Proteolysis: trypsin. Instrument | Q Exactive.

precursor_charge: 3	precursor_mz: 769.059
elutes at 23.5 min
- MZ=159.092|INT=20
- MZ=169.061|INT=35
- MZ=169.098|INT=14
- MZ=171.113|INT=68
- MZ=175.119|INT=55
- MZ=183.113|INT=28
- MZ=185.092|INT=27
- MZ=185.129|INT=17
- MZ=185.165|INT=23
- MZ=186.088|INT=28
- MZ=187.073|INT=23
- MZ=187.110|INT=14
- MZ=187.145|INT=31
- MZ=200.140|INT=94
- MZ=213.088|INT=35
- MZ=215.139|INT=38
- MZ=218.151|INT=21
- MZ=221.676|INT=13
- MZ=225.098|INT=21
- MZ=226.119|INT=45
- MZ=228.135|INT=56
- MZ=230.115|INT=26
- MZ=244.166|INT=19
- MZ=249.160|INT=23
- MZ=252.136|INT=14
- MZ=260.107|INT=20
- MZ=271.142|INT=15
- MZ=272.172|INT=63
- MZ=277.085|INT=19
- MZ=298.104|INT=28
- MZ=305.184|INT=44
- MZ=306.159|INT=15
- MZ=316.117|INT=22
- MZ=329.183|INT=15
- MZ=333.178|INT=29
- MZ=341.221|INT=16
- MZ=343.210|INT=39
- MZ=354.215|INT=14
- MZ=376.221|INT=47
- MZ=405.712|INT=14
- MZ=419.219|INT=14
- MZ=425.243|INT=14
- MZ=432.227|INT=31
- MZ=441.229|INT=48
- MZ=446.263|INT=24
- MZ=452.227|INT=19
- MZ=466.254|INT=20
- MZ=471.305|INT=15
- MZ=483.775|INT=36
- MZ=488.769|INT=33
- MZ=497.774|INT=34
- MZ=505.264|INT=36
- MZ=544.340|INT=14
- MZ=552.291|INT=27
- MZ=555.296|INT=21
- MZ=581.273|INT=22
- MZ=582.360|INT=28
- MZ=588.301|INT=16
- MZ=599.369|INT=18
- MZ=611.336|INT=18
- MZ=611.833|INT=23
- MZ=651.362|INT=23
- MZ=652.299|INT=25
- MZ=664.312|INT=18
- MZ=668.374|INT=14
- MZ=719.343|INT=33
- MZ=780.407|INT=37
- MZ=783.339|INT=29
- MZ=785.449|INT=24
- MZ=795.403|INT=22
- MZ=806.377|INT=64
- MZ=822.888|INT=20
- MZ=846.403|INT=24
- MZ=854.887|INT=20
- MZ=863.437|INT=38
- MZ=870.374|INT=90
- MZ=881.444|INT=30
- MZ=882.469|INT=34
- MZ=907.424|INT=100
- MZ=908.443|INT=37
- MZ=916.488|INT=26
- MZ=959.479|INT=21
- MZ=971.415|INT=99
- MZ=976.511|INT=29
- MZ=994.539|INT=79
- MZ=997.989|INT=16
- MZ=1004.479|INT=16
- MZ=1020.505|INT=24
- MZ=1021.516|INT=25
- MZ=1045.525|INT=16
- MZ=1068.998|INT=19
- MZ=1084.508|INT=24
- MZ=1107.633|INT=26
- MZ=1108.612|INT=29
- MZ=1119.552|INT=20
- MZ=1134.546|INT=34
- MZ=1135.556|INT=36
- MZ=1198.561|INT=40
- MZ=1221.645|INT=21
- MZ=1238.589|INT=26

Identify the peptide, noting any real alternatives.
AKGASHVETLINLTSMM[Oxidation]EASAK
Confidence in the match: very likely
Other contenders: AKGASHVETLINLTSM[Oxidation]MEASAK, long shot

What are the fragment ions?
y9-CH4SO 907.42; y9 971.42; b2 200.14; y8 870.37; b10 994.54; y8-CH4SO 806.38; b9^2 441.23; y4 376.22; y3 305.18; y11 1198.56; b9-H2O 863.44; b8 780.41; y11-CH4SO isotope 1135.56; y5 505.26; y11-CH4SO 1134.55; b10^2 497.77; y7-CH4SO 719.34; b10-H2O^2 488.77; b9-H2O^2 432.23; b9 881.44; y7 783.34; b2-NH3 183.11; b6 552.29; internal-ASA 230.12; b11 1107.63; y6 652.30; y10-CH4SO isotope 1021.52; y10-CH4SO 1020.51; y10 1084.51; b12^2 isotope 611.83; b7 651.36; y2 218.15; b12^2 611.34; internal-LIN 341.22; y6-CH4SO 588.30; internal-NLT 329.18
Probably mixed in: AVEGEISADM[Oxidation]ENEMWQKAPR/3 at m/z 769.69, with b2 171.11; y1 175.12; y2 272.17; y3 343.21; y4 471.31; y5 599.37; y6 785.45; y7 916.49; y8 1045.53